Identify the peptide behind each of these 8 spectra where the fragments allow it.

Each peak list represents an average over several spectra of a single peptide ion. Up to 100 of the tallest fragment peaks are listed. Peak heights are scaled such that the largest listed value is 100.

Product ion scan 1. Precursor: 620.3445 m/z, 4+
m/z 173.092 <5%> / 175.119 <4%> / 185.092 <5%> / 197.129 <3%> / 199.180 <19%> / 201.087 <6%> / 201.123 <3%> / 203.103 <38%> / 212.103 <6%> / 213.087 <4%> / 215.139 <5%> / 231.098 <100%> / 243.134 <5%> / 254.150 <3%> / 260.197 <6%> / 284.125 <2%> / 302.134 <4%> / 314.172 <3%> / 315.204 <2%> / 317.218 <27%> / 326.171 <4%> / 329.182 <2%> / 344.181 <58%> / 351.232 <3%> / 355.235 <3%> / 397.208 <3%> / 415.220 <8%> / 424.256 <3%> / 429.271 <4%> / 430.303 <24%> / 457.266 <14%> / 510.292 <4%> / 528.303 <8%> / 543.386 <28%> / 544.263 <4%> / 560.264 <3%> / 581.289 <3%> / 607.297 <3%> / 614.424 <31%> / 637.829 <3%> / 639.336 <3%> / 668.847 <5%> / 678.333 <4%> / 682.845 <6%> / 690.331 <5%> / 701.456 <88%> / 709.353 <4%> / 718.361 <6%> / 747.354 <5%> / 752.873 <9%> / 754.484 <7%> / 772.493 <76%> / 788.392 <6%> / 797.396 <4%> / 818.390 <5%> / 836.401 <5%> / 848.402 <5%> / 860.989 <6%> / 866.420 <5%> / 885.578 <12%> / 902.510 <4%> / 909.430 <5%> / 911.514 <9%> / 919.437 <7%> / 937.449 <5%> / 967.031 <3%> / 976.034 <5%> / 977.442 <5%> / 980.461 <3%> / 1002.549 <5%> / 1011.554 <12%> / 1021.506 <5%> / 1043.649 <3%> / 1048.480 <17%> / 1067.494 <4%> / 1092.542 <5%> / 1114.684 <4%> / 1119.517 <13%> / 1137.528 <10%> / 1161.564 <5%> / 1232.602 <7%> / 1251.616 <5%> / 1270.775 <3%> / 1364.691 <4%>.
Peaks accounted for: int(AE-CO) 173.092 | int(AE) 201.087 | a2 203.103 | b2-H2O 213.087 | int(EI-CO) 215.139 | b2 231.098 | int(EI) 243.134 | y2 260.197 | int(AET-H2O) 284.125 | int(AET) 302.134 | int(IAE) 314.172 | y3 317.218 | b3-H2O 326.171 | int(VASA) 329.182 | b3 344.181 | y7^2 351.232 | int(ALLG) 355.235 | int(IAET) 415.220 | a4 429.271 | y4 430.303 | b4 457.266 | b5-H2O 510.292 | b5 528.303 | y5 543.386 | y6 614.424 | b6-H2O 639.336 | b14^2 682.845 | y7 701.456 | b15-H2O^2 709.353 | b15^2 718.361 | b16-H2O^2 752.873 | y8-H2O 754.484 | y8 772.493 | b17-H2O^2 788.392 | b17^2 797.396 | y19^2 860.989 | y9 885.578 | y20-H2O^2 902.510 | y20^2 911.514 | y21-H2O^2 967.031 | y21^2 976.034 | y22-H2O^2 1002.549 | y22^2 1011.554 | y11 1043.649 | y12 1114.684 | y14 1270.775 | b14 1364.691
Match: TEIIAETGAGQHGVASALASALLGLK
Estimated confidence: 0.99
Also possible: none
Modified residues: none | Calculated monoisotopic mass: 2477.3490 Da | Bonds covered: 17 of 25 | Protein match: Tryptophan synthase beta chain (trpB, P0A879)

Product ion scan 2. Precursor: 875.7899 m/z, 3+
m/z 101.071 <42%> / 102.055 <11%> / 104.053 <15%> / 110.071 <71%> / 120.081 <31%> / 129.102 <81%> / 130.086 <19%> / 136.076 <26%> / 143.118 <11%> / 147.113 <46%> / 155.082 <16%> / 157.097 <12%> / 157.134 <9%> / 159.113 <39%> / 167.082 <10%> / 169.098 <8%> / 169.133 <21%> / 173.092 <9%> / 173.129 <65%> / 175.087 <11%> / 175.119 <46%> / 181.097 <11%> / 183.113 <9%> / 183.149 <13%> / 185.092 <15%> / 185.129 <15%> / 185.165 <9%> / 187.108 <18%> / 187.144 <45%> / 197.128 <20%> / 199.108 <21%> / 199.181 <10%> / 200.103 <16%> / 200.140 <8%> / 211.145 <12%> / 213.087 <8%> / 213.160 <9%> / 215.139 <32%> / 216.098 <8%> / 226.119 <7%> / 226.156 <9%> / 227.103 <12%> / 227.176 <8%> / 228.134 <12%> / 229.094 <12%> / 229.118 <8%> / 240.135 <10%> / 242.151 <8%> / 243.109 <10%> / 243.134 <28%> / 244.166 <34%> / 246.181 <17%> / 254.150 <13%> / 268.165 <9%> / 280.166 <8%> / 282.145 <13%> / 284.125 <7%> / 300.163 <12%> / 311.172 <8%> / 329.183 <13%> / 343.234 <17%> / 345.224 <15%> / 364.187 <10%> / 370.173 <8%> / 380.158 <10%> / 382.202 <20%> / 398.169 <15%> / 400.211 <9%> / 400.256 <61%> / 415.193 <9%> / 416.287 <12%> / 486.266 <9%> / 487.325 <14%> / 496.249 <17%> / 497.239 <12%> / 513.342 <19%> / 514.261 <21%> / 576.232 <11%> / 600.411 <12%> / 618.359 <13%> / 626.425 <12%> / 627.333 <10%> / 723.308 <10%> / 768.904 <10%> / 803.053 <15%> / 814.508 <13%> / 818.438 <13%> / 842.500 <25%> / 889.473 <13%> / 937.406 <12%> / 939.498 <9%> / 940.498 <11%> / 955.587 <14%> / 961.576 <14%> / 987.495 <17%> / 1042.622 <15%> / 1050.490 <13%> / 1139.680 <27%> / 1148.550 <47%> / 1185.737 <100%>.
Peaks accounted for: imm(Q) 101.071 | imm(E) 102.055 | imm(M) 104.053 | y1-H2O 129.102 | y1-NH3 130.086 | y1 147.113 | a2 159.113 | b2-H2O 169.098 | b2 187.108 | b3-H2O 226.119 | int(GGN) 229.094 | y2 246.181 | int(GPV) 254.150 | int(IGP) 268.165 | int(QVT-H2O) 311.172 | int(QVT) 329.183 | y3 343.234 | b5-NH3 398.169 | y4 400.256 | b5 415.193 | a6 486.266 | b6-H2O 496.249 | b6-NH3 497.239 | y5 513.342 | b6 514.261 | y12-H2O^2 618.359 | y6 626.425 | int(PSLSEL) 627.333 | y8 842.500 | y9 955.587 | y10 1042.622 | y11 1139.680
Match: SVGGNVVAQVTGMGDNPSLSELIGPVK
Estimated confidence: 0.99
Also possible: none
Modified residues: none | Calculated monoisotopic mass: 2624.3480 Da | Bonds covered: 13 of 26 | Protein match: ATP synthase gamma chain (atpG, P0ABA6)

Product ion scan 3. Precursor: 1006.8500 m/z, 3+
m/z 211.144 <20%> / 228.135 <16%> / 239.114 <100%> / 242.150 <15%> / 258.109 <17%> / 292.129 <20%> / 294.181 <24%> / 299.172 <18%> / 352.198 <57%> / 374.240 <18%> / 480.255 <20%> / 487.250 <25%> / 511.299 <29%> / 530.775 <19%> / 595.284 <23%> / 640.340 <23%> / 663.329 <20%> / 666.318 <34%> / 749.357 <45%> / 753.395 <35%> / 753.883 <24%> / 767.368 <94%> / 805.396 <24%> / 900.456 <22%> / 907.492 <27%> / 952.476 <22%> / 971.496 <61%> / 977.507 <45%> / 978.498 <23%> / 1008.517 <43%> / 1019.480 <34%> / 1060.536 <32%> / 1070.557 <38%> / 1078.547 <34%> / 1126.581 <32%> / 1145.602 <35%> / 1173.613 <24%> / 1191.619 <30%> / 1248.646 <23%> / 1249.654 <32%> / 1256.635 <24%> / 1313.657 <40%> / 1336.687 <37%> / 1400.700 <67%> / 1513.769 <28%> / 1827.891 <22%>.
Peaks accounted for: int(PL) 211.144 | int(NL) 228.135 | b2 239.114 | int(LQ) 242.150 | int(QE) 258.109 | int(LGQ) 299.172 | b3 352.198 | y3 374.240 | b4 480.255 | y4 511.299 | b10-H2O^2 530.775 | b5 595.284 | y5 640.340 | b6 666.318 | b7-H2O 749.357 | b14^2 753.395 | b7 767.368 | y7 900.456 | y8-CH4SO 907.492 | y8 971.496 | b9 977.507 | b9+i 978.498 | b10-H2O 1060.536 | y9 1070.557 | b10 1078.547 | y20^2 1126.581 | b11-H2O 1173.613 | b11 1191.619 | b12 1248.646 | y11-CH4SO 1249.654 | y10 1256.635 | y11 1313.657 | y12-CH4SO 1336.687 | y12 1400.700 | y13 1513.769 | y16 1827.891
Match: THLQDATPLTLGQEISGWVAM[Oxidation]LEHNLK
Estimated confidence: 0.99
Also possible: none
Modified residues: oxidation on M21 | Calculated monoisotopic mass: 3017.5281 Da | Bonds covered: 20 of 26 | Protein match: Fumarate hydratase class II (fumC, P05042)

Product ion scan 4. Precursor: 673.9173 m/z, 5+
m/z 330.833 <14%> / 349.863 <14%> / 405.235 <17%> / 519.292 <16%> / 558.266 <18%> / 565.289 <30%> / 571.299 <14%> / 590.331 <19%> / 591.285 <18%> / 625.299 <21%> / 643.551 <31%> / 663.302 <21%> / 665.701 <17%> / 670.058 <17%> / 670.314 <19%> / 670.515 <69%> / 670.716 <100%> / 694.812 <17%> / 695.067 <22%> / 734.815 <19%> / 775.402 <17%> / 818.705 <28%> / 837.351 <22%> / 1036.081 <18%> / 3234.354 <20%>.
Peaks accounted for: y5 519.292 | y17^3 565.289 | y6 590.331 | parent-H2O^5 670.314 | parent-NH3^5 670.515 | parent-NH3^5+i 670.716 | b14-H2O^2 734.815 | y8 775.402 | b24^3 818.705
Match: SSAGERHGSHHQQSADSSRHSGIGHGQASSAVR
Estimated confidence: 0.60
Also possible: none

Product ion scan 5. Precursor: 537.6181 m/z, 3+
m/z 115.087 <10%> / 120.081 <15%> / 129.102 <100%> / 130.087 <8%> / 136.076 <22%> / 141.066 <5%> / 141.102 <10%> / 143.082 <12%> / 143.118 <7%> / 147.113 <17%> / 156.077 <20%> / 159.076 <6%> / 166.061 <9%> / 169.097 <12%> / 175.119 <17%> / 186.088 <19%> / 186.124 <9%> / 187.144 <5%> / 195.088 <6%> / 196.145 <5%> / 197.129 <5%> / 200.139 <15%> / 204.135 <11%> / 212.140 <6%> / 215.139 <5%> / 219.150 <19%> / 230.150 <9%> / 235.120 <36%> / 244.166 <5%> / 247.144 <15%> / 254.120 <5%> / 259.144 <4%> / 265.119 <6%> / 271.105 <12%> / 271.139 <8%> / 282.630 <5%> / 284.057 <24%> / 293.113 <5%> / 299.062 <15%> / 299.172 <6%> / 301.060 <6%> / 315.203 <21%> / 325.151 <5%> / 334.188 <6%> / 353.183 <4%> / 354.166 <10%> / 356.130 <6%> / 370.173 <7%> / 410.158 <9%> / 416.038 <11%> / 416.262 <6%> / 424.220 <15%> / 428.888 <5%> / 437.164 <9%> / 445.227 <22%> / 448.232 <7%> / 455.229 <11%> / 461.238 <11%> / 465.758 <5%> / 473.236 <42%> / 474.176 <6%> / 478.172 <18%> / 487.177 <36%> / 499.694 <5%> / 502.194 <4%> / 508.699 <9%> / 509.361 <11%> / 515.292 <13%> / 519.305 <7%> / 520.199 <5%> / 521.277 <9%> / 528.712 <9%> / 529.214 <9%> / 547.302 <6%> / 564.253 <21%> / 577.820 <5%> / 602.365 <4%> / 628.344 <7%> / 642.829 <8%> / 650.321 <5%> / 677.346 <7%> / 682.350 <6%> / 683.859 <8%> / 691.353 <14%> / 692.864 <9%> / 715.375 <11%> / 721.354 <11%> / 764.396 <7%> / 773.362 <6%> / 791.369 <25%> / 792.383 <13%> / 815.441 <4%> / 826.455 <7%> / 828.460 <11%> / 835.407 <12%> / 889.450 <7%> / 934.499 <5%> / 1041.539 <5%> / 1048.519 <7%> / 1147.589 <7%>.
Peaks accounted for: y1 156.077 | b2-H2O 212.140 | b2 230.150 | y4^2 254.120 | y2 271.105 | y5^2 282.630 | y3 370.173 | y12^3 428.888 | y13^3 461.238 | b10-H2O^2 515.292 | y5 564.253 | y12^2 642.829 | y13-H2O^2 682.350 | y13^2 691.353 | y8 835.407 | y10 1048.519 | y11 1147.589
Match: TKPHVNVGTIGHVDH
Estimated confidence: 0.90
Also possible: none
Modified residues: none | Calculated monoisotopic mass: 1609.8325 Da | Bonds covered: 10 of 14

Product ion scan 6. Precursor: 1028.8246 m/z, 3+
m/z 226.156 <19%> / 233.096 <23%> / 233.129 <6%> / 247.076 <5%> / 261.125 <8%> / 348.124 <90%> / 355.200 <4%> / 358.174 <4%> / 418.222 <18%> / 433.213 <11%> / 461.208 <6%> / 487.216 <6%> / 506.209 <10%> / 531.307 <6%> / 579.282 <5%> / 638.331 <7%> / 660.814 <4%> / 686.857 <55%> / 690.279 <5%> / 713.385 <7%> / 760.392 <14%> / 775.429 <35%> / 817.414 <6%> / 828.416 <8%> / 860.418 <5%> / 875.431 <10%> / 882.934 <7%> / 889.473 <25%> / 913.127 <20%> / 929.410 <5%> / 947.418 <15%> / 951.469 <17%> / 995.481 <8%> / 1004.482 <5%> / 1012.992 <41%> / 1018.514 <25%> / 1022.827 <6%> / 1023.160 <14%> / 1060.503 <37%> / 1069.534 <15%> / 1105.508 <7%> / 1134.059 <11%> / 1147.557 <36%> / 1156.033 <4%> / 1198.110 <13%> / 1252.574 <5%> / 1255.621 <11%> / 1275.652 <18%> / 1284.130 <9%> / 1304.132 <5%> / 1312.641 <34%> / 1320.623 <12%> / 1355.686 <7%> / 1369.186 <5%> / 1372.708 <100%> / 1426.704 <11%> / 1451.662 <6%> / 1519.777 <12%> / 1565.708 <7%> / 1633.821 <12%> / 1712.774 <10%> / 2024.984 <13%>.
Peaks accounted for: int(PK) 226.156 | b2 233.096 | int(PY-CO) 233.129 | int(MD) 247.076 | int(PY) 261.125 | b3 348.124 | int(PKE) 355.200 | int(GGDK) 358.174 | y3 418.222 | a4 433.213 | b4 461.208 | int(PYMN) 506.209 | y4 531.307 | b11^2 579.282 | y10^2 638.331 | b12^2 660.814 | y11^2 686.857 | b7 690.279 | y12^2 760.392 | y6 775.429 | y13^2 817.414 | y14^2 882.934 | y7 889.473 | y23^3 913.127 | b9-H2O 929.410 | b9 947.418 | y24^3 951.469 | y16-NH3^2 1004.482 | y16^2 1012.992 | y8 1018.514 | parent-H2O^3 1022.827 | parent-NH3^3 1023.160 | b10 1060.503 | y17^2 1069.534 | y18^2 1134.059 | y9 1147.557 | y19^2 1198.110 | y20^2 1255.621 | y10 1275.652 | y21^2 1284.130 | y22-NH3^2 1304.132 | y22^2 1312.641 | b12 1320.623 | y11-NH3 1355.686 | y23^2 1369.186 | y11 1372.708 | y24^2 1426.704 | b13 1451.662 | y12 1519.777 | b14 1565.708 | y13 1633.821 | b15 1712.774 | y16 2024.984
Match: TMDIGGDKELPYMNFPKEENPFLGWR
Estimated confidence: 0.99
Also possible: none
Modified residues: none | Calculated monoisotopic mass: 3083.4521 Da | Bonds covered: 21 of 25 | Protein match: Phosphoenolpyruvate-protein phosphotransferase (ptsI, P08839)

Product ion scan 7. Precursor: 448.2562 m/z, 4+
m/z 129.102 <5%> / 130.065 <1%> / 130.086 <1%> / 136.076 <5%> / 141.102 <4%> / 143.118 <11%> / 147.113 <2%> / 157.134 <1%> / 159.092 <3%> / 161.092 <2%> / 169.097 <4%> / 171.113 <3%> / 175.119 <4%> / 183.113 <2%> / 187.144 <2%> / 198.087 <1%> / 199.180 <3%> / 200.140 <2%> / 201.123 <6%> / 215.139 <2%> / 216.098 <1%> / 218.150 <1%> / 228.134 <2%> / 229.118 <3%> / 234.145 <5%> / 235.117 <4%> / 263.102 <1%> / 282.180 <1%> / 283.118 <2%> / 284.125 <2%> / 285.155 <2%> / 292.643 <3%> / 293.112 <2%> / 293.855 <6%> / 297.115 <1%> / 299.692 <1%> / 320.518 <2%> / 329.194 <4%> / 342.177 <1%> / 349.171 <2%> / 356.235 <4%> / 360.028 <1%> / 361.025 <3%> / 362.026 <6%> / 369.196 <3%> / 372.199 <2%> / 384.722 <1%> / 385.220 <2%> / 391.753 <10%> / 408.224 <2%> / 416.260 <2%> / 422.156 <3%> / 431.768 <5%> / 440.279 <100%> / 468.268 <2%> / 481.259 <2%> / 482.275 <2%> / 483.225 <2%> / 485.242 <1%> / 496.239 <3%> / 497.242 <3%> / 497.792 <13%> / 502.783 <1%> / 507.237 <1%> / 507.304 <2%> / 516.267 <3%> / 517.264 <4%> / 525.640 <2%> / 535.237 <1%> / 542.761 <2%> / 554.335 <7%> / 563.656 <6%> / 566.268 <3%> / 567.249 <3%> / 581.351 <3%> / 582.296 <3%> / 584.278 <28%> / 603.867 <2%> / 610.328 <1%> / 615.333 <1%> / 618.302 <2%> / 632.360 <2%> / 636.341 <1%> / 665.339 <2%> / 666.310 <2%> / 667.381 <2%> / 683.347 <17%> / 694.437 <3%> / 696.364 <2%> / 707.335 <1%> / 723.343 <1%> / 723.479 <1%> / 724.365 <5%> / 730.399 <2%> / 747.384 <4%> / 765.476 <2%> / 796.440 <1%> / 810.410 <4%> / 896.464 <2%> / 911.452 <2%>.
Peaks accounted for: int(PA-CO) 141.102 | int(PA) 169.097 | y1 175.119 | b2-H2O 198.087 | int(LD-CO) 201.123 | b2 216.098 | int(LD) 229.118 | int(PAL) 282.180 | int(DPA) 284.125 | b5^2 292.643 | y8^3 293.855 | y5^2 299.692 | y3 329.194 | b6^2 342.177 | y6^2 356.235 | b3 372.199 | y7^2 391.753 | y8-NH3^2 431.768 | y8^2 440.279 | y4-NH3 468.268 | int(NRPD) 483.225 | y9^2 497.792 | y14^3 525.640 | y10^2 554.335 | y15^3 563.656 | b5-H2O 566.268 | b5-NH3 567.249 | y5-NH3 581.351 | b5 584.278 | y11^2 603.867 | b6-H2O 665.339 | b6 683.347 | y6-NH3 694.437 | y7-NH3 765.476 | b8 911.452
Match: TNRPDVLDPALLRPGR
Estimated confidence: 0.99
Also possible: none
Modified residues: none | Calculated monoisotopic mass: 1788.9959 Da | Bonds covered: 12 of 15 | Protein match: ATP-dependent zinc metalloprotease FtsH (ftsH, P0AAI3)

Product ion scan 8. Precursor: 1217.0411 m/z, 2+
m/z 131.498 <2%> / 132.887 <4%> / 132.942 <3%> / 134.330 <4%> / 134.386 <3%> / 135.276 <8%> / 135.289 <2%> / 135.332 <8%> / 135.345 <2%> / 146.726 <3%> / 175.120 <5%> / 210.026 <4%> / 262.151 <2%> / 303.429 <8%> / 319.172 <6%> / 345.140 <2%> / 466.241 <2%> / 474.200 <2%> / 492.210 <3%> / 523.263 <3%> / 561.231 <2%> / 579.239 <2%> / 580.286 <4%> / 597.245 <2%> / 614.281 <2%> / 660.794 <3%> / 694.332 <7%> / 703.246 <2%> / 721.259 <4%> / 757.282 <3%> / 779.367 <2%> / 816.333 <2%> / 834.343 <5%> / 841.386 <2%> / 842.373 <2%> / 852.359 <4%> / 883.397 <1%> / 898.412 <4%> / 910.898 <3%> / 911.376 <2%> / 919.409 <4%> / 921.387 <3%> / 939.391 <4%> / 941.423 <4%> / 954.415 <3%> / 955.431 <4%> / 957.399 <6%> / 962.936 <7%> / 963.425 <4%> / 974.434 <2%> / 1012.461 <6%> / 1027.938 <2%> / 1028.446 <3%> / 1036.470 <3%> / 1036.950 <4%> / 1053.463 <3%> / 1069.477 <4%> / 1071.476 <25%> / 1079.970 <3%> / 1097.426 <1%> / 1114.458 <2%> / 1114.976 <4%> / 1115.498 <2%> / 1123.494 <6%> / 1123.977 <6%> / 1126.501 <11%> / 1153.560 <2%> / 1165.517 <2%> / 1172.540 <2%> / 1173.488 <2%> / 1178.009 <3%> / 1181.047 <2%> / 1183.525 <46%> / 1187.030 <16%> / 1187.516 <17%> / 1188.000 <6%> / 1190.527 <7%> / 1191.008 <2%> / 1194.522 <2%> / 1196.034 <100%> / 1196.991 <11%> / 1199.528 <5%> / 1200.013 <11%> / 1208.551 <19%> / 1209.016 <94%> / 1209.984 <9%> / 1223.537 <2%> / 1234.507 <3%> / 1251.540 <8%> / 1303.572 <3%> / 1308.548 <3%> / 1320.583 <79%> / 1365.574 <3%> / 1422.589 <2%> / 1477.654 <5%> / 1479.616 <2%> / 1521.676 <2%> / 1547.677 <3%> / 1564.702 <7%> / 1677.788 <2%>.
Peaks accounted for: y1 175.120 | y2 262.151 | y3 319.172 | b4-H2O 345.140 | y4 466.241 | b5-H2O 492.210 | y5 523.263 | b6-H2O 579.239 | y6 580.286 | b6 597.245 | y16^2 660.794 | y8 694.332 | b7 757.282 | y9 841.386 | b8-H2O 852.359 | y10 898.412 | b9-H2O 939.391 | y11 955.431 | b9 957.399 | y12 1012.461 | y13 1069.477 | y14 1126.501 | y15-H2O 1165.517 | y15 1183.525 | y16 1320.583
Match: STSSFSC[Carbamidomethyl]LSRHGGGGGGFGGGGFGSR
Estimated confidence: 0.99
Also possible: none
Modified residues: carbamidomethylation on C7 | Calculated monoisotopic mass: 2432.0676 Da | Bonds covered: 18 of 25

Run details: Organism of origin: Escherichia coli. Fragmented using HCD.